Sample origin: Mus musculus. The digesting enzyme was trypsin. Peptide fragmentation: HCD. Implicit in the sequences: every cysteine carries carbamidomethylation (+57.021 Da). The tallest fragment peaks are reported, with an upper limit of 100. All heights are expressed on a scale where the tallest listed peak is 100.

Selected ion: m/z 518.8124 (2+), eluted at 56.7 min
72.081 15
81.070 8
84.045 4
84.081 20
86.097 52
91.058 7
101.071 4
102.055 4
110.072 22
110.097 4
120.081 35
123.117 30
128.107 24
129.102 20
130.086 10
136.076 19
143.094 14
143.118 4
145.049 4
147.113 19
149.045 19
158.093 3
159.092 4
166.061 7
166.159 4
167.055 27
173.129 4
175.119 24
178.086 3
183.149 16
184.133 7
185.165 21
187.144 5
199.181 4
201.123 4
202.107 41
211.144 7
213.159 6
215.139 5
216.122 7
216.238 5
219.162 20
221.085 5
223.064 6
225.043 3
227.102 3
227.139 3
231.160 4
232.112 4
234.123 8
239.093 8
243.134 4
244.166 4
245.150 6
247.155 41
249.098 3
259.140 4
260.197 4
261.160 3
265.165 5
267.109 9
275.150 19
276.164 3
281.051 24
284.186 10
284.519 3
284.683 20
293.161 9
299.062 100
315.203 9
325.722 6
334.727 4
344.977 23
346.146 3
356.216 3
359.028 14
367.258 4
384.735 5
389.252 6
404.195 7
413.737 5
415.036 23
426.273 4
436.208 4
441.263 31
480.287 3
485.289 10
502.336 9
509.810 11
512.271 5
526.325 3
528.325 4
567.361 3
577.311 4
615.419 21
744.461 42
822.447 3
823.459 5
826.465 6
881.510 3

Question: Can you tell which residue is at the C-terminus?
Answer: Arginine (R)

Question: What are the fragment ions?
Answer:
175.119	y1
276.164	y2
389.252	y3
502.336	y4
615.419	y5
744.461	y6
441.263	y7^2+
293.161	b2
158.093	y1-NH3
259.140	y2-NH3
275.150	b2-H2O
404.195	b3-H2O
128.107	a1
265.165	a2
509.810	precursor-H2O^2+
356.216	ELI internal
84.045	immonium E-H2O
86.097	immonium L/I
102.055	immonium E
110.072	immonium H

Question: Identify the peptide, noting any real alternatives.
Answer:
  [Acetyl]-LHELIITR [strong, 90%]